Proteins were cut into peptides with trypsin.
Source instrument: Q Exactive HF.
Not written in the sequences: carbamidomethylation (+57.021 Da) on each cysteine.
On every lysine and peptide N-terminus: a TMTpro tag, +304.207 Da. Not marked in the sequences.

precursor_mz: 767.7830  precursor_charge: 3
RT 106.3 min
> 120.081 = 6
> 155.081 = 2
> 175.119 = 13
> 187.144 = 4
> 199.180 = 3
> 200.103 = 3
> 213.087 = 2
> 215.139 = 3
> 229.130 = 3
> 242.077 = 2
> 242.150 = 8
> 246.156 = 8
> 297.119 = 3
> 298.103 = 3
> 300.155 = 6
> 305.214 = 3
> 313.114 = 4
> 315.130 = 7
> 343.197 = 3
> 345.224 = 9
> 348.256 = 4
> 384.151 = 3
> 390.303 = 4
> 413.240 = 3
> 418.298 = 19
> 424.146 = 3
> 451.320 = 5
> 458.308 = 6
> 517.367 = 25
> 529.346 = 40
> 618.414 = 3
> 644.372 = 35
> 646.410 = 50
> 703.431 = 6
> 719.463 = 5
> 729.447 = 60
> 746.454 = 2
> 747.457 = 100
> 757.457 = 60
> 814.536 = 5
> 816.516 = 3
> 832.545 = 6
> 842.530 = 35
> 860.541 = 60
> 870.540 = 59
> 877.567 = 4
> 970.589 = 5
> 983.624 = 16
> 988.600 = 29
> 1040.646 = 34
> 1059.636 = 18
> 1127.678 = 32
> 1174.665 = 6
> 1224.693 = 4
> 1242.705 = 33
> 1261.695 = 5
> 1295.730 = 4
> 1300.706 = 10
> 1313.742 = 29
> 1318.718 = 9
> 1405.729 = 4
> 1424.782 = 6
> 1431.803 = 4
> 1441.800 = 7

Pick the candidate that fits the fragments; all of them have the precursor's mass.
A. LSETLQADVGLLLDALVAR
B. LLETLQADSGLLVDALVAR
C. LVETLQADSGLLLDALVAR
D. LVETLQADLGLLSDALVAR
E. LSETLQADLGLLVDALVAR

Choice C, LVETLQADSGLLLDALVAR.

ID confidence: almost certain
Annotated peaks: y1 (175.12) | y2 (246.16) | y3 (345.22) | y4 (458.31) | y5 (529.35) | y6 (644.37) | y7 (757.46) | y8 (870.54) | y9 (983.62) | y10 (1040.65) | y11 (1127.68) | y12 (1242.71) | y13 (1313.74) | y14 (1441.80) | b1 (418.30) | b2 (517.37) | b3 (646.41) | b4 (747.46) | b5 (860.54) | b6 (988.60) | b7 (1059.64) | b8 (1174.67) | b9 (1261.70) | b10 (1318.72) | b11 (1431.80) | y2-NH3 (229.13) | y12-H2O (1224.69) | y13-H2O (1295.73) | y14-NH3 (1424.78) | b4-H2O (729.45) | b5-H2O (842.53) | b6-H2O (970.59) | b10-H2O (1300.71) | a1 (390.30) | a3 (618.41) | a4 (719.46) | a5 (832.55) | TL-CO internal (187.14) | QA internal (200.10) | TL internal (215.14) | LQ internal (242.15) | LDA internal (300.16) | QAD internal (315.13) | TLQ internal (343.20) | LLDA internal (413.24) | intact tag (305.21)